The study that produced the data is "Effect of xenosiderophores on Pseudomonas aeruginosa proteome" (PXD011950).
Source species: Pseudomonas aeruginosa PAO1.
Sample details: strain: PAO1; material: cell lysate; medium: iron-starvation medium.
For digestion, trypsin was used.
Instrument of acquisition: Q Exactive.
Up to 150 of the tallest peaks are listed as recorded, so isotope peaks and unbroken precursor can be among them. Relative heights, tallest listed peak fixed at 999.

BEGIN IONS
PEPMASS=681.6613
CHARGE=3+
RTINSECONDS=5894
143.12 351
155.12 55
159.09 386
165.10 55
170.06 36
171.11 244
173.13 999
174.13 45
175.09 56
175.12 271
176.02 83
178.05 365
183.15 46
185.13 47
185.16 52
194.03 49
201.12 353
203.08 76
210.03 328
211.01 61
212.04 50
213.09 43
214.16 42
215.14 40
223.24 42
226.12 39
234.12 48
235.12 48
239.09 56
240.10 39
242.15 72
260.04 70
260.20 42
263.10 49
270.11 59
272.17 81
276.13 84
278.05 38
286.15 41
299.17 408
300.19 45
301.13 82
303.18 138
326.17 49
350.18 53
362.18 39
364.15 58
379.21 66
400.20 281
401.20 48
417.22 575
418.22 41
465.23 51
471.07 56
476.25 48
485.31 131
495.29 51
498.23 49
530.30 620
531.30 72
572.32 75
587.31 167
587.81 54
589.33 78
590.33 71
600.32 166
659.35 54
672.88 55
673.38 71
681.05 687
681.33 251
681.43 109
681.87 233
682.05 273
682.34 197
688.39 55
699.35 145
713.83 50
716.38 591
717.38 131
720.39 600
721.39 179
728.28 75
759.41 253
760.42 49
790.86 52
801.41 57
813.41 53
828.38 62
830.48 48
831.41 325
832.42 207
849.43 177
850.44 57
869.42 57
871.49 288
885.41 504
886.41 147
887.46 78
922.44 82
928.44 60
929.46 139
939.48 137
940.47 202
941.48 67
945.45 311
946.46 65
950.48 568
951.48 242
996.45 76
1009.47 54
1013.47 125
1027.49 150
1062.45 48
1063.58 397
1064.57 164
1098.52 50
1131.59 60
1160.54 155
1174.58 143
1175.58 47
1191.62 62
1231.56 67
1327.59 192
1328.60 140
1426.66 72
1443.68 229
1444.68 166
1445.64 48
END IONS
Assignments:
y1 +R	175.12
y2 +Q	303.18
y3 +N	417.22
y4 +L	530.30
y5 +W	716.38
y6 +D	831.41
y7 +N	945.45
y14++	790.86
b2 +SI	201.12
b3 +V	300.19
b5 +YH	600.32
b8 +PGD	869.42
b10 +AS	1027.49
b11 +A	1098.52
b13 +ND	1327.59
y2-NH3	286.15
y3-NH3	400.20
y5-NH3	699.35
y5-NH3++	350.18
y6-H2O	813.41
b9-H2O	922.44
b10-H2O	1009.47
a2	173.13
a5	572.32
int. HP	235.12
int. PGD	270.11
int. YH	301.13
imm. W	159.09
a2 M+1	174.13
y3-NH3 M+1	401.20
y3 M+1	418.22
y4 M+1	531.30
y5 M+1	717.38
y6 M+1	832.42
y7 M+1	946.46
b13 M+1	1328.60
Proposed peptide: SIVYHPGDASANDWLNQR - 99%
Formula: C89H131N27O29 | Monoisotopic mass: 2041.9606 Da | Share of listed intensity explained: 37% | Cleavages seen: 13 of 17 | Protein's organism: Pseudomonas aeruginosa